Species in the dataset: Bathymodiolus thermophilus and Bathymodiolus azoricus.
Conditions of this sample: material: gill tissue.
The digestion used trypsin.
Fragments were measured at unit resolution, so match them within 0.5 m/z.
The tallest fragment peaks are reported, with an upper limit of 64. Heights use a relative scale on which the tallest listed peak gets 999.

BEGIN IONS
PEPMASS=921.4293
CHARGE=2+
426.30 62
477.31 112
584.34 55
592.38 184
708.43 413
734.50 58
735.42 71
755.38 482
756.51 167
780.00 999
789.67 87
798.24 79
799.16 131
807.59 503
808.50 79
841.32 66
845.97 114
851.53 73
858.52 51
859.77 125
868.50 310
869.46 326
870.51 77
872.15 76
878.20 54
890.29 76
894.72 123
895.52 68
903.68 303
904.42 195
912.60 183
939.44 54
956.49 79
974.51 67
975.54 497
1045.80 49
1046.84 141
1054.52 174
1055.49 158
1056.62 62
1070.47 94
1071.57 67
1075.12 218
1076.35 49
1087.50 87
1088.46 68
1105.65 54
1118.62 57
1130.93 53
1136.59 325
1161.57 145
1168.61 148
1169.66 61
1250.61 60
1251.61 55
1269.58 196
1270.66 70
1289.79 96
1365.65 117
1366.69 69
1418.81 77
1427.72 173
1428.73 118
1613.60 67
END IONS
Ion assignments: {"y4": 477.31, "y5": 592.38, "y6": 755.38, "y7": 868.50, "y8": 1054.52, "y9": 1168.61, "y10": 1269.58, "y12": 1427.72, "y14^2": 807.59, "y15^2": 872.15, "b9": 974.51, "b10": 1087.50, "b11": 1250.61, "b12": 1365.65, "y7-17": 851.53, "b9-18": 956.49, "b10-17": 1070.47, "precursor-18^2": 912.60, "y6 M+1": 756.51, "b10-17 M+1": 1071.57, "b10 M+1": 1088.46, "y9 M+1": 1169.66, "y10 M+1": 1270.66, "b12 M+1": 1366.69, "y12 M+1": 1428.73}
Proposed sequence: VEGEGTTNWIYDTQTK 0.99
Monoisotopic mass: 1840.8479 Da | Precursor mass error: -2.1 ppm | Matched intensity: 39% | Bond coverage: 10 of 15 | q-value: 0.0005